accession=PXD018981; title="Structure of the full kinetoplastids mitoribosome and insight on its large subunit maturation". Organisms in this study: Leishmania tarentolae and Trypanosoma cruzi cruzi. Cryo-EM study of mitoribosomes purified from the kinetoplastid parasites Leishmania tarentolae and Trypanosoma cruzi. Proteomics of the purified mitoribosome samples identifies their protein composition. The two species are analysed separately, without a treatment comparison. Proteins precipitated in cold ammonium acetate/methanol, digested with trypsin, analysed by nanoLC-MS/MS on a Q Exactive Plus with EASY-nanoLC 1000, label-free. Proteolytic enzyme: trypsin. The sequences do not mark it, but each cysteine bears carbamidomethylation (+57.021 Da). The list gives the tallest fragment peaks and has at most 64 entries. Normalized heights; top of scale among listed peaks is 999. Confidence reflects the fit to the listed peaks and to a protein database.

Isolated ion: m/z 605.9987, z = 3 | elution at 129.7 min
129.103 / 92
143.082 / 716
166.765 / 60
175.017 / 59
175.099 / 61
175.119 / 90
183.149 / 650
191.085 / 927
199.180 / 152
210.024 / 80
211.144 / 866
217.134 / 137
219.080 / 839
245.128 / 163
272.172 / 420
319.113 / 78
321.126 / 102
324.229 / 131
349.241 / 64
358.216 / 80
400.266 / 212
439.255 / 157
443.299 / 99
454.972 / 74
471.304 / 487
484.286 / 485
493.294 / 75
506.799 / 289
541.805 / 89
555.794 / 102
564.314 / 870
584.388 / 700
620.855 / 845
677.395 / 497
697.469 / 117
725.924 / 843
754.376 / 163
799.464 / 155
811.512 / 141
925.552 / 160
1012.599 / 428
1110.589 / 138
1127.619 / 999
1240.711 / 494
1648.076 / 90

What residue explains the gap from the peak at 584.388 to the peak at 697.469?
Difference 113.081, in line with leucine or isoleucine (L/I) (residue mass 113.084).

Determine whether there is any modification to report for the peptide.
Modified: yes (deamidation on N7).

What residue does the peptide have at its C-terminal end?
It is arginine (R).

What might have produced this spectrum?
SMFPLIN[Deamidated]SNNLLAKPR
Certainty: 99%
Other candidates: nothing close

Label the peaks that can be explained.
ion	m/z
y1	175.119
internal-PL-CO	183.149
a2	191.085
internal-PL	211.144
internal-FP-CO	217.134
b2	219.080
internal-FP	245.128
y2	272.172
internal-PLI	324.229
y6++	349.241
internal-FPL	358.216
y3	400.266
internal-PLIN[Deamidated]	439.255
y4	471.304
y13+++	484.286
y9++	506.799
y10-NH3++	555.794
y10++	564.314
y5	584.388
y11++	620.855
y12++	677.395
y6	697.469
y13++	725.924
y14++	799.464
y7	811.512
y8	925.552
y9	1012.599
y10-NH3	1110.589
y10	1127.619
y11	1240.711